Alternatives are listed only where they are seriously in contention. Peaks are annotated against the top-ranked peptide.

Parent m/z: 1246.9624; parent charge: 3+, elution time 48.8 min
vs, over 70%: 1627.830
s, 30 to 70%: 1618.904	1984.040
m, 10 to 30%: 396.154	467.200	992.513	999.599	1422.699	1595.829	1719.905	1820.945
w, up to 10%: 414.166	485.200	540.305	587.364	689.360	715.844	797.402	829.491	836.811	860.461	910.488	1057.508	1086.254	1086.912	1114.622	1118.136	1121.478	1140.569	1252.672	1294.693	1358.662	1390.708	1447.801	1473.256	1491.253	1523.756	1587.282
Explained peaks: 587.364 is y5, 829.491 is y7 +EI, 999.599 is y9 +GL, 1114.622 is y10 +D, 1447.801 is y13 +GYL, 1719.905 is y16 +GTN, 860.461 is y16++, 1820.945 is y17 +T, 1984.040 is y18 +Y, 992.513 is y18++, 1422.699 is y25++, 1627.830 is y29++, 414.166 is b4, 485.200 is b5 +A, 1390.708 is y25-CH4SO++, 1595.829 is y29-CH4SO++, 396.154 is b4-H2O, 540.305 is internal-PLTVE
Match: (pyro)-QSQSAPLTVEEQIM(ox)TIYTGTNGYLDGLEIGQVRK (90%)
Modified residues: cyclisation to pyroglutamate on the N-terminus and oxidation on M14
Formula: C162H260N42O57S
Calculated mass: 3737.8458 Da
Precursor error: +5.2 ppm
Intensity explained: 74%
Bonds covered: 11 of 33
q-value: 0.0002
From protein: ATP synthase subunit alpha, chloroplastic (atpA, P56757)
Protein positions: 423-456
Organism: Arabidopsis thaliana
Residues the ladder does not order: Q1-S4, P6-V9, E10-I16, G19-N21, G22-L24, G26-L27, E28-I29, G30-K34

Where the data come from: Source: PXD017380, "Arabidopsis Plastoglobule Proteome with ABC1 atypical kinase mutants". Sample: Arabidopsis thaliana. Conditions of this sample: strain: Col-0; time: 2.5 weeks growth; medium: soil, 16 hour photoperiod. Proteins were digested with trypsin. The instrument in this experiment was Q Exactive.